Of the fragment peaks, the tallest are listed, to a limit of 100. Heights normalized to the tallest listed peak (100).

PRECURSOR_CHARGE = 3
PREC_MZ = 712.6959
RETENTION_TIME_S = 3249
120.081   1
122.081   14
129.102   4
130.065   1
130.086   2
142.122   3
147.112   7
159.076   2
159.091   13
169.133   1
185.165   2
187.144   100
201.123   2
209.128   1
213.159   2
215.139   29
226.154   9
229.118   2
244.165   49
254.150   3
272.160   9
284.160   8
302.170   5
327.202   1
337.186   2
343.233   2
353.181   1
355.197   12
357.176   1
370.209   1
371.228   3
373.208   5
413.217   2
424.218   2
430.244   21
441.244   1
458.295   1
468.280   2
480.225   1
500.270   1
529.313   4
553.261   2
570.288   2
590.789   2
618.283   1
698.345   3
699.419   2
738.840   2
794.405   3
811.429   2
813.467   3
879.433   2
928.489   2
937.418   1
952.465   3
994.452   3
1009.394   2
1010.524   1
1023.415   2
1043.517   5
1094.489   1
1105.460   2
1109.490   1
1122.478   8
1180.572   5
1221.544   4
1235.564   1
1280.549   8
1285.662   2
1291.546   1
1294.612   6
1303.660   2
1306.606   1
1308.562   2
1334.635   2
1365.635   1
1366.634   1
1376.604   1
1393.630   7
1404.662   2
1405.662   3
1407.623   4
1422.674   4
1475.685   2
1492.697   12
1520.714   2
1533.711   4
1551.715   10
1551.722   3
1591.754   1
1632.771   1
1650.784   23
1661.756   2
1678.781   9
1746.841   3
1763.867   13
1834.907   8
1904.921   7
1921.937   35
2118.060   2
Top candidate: TLSAIVEQNHDDNGIVWPK (99%)
Calculated mass: 2135.0647 Da
Bonds covered: 16 of 18
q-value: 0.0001
Protein: Proline--tRNA ligase (proS, Q99UK9)
Observed mass: 2135.066 Da
Residues whose order the peaks leave open: T1-L2, G14-I15
Marked peaks: 129.10: y1-H2O; 130.09: y1-NH3; 147.11: y1; 159.08: int SA; 159.09: W immonium; 185.17: int IV-CO; 187.14: a2; 201.12: int LS; 213.16: int IV; 215.14: b2; 226.15: y2-H2O; 229.12: int VE; 244.17: y2; 254.15: int LSA-H2O; 272.16: int LSA; 284.16: b3-H2O; 302.17: b3; 355.20: b4-H2O; 357.18: int VEQ; 371.23: int SAIV; 373.21: b4; 413.22: y3-NH3; 430.24: y3; 468.28: b5-H2O; 529.31: y4; 590.79: y10²⁺; 699.42: y6; 738.84: b14-H2O²⁺; 813.47: y7; 928.49: y8; 952.47: y17-H2O²⁺; 1043.52: y9; 1180.57: y10; 1294.61: y11; 1404.66: y12-H2O; 1405.66: y12-H2O M+1; 1422.67: y12; 1533.71: y13-H2O; 1551.72: y13; 1632.77: y14-H2O; 1650.78: y14; 1746.84: y15-NH3; 1763.87: y15; 1834.91: y16; 1904.92: y17-NH3; 1921.94: y17

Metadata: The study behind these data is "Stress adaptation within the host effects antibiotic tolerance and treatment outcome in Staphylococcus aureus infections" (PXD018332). Taxonomy: Staphylococcus aureus. Recorded for this sample: extract: insoluble protein fraction, trypsin digest. The proteins had been digested by trypsin. Data were collected on Q Exactive.